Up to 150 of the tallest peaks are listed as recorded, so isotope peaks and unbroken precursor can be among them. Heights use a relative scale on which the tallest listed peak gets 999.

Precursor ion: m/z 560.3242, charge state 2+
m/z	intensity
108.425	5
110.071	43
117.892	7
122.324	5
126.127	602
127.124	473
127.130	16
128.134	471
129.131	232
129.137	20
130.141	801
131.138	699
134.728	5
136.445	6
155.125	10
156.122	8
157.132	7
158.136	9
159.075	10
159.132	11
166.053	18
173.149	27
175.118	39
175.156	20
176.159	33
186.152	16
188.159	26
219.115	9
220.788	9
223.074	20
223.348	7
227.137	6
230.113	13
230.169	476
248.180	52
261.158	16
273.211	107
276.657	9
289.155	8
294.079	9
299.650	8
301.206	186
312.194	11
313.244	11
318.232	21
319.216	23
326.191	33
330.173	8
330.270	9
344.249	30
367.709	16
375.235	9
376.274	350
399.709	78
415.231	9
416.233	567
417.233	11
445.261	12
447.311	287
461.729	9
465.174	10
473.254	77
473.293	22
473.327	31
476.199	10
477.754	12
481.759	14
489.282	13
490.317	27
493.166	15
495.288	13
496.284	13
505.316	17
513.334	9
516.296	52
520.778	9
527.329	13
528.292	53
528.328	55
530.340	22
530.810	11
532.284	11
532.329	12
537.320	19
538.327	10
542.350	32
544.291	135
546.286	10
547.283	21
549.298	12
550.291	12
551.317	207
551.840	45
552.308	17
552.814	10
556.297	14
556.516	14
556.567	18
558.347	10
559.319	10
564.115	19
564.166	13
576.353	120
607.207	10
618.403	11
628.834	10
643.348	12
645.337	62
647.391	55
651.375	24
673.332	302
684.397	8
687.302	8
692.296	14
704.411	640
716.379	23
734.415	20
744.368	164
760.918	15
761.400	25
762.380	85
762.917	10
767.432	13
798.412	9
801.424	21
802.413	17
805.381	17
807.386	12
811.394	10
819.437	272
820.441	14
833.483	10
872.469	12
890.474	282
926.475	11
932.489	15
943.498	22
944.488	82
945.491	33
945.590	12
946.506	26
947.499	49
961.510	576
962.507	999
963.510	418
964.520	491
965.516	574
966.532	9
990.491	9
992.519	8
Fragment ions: y1 = 376.274 | y2 = 447.311 | y3 = 576.353 | y4 = 647.391 | y5 = 704.411 | y6 = 819.437 | b1 = 301.206 | b2 = 416.233 | b3 = 473.254 | b4 = 544.291 | b5 = 673.332 | b6 = 744.368 | y3-H2O = 558.347 | y6-H2O = 801.424 | y6-NH3 = 802.413 | a1 = 273.211 | a3 = 445.261 | a4 = 516.296 | a5 = 645.337 | a6 = 716.379 | p-H2O^2 = 551.317 | whole tag = 230.169 | reporter ion = 126.127 | reporter ion = 127.124 | reporter ion = 127.130 | reporter ion = 128.134 | reporter ion = 129.131 | reporter ion = 129.137 | reporter ion = 130.141 | reporter ion = 131.138 | b2 isotope = 417.233 | y6 isotope = 820.441
Putative peptide: (tmt)-ADGAEAK(tmt) 99%
Elemental formula: C42[13C]8H84N10[15N]2O16
Error: +0.1 ppm
Matched intensity: 58%
Backbone bonds with an ion: 6 of 6
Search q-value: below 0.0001
Protein: Myosin-9 (MYH9, A0ABI7YXZ1)
Location: 1972-1978
Taxon: Felis catus
Precursor neutral mass: 1118.634 Da

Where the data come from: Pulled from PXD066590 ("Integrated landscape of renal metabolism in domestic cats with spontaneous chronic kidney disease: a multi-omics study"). Biological source: Felis catus. Sample conditions: material: kidney cortex. For digestion, trypsin was used. Instrument used: Orbitrap Fusion Lumos.